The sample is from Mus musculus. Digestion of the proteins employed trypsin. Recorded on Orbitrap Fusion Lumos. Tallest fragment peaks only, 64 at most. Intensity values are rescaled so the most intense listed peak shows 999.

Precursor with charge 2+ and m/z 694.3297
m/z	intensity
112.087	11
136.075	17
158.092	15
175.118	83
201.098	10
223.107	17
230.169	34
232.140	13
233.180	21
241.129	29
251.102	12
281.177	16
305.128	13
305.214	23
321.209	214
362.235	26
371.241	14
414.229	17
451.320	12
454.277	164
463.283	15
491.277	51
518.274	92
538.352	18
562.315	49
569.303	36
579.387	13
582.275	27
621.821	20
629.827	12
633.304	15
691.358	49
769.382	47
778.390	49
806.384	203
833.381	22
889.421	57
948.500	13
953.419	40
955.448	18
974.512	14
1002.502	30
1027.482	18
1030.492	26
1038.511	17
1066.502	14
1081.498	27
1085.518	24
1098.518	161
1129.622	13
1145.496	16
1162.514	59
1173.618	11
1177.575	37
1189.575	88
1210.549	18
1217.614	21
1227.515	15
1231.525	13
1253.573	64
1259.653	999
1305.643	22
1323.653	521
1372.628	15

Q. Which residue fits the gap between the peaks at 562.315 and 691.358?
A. The peaks are 129.043 apart, matching glutamate (E) with residue mass 129.043.

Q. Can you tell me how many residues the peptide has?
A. Residue count: 9.

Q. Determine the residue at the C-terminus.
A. The residue is arginine (R).

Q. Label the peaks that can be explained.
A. 175.118 -> y1 +R, 582.275 -> y4 +M[+15.9949]LM[+15.9949], 362.235 -> b1 +[+304.2071]-G, 491.277 -> b2 +E, 562.315 -> b3 +A, 691.358 -> b4 +E, 806.384 -> b5 +D, 953.419 -> b6 +M[+15.9949], 1066.502 -> b7 +L, 158.092 -> y1-NH3, 305.128 -> y2-NH3, 371.241 -> y3-CH4SO, 518.274 -> y4-CH4SO, 633.304 -> y5-CH4SO, 833.381 -> y7-CH4SO, 889.421 -> b6-CH4SO, 1002.502 -> b7-CH4SO, 463.283 -> a2, 778.390 -> a5, 1038.511 -> a7, 112.087 -> imm R-NH3, 305.214 -> cleaved tag

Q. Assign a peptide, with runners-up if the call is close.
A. [+304.2071]-GEAEDM[+15.9949]LM[+15.9949]R
Reliability: high, 99%

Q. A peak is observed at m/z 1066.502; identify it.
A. The ion observed at m/z 1066.502 is b7. It represents the first 7 residues (GEAEDML), charge 1+.

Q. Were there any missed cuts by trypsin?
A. No missed sites.

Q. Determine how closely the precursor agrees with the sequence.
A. The error is +0.3 ppm, given a calculated m/z of 694.3295.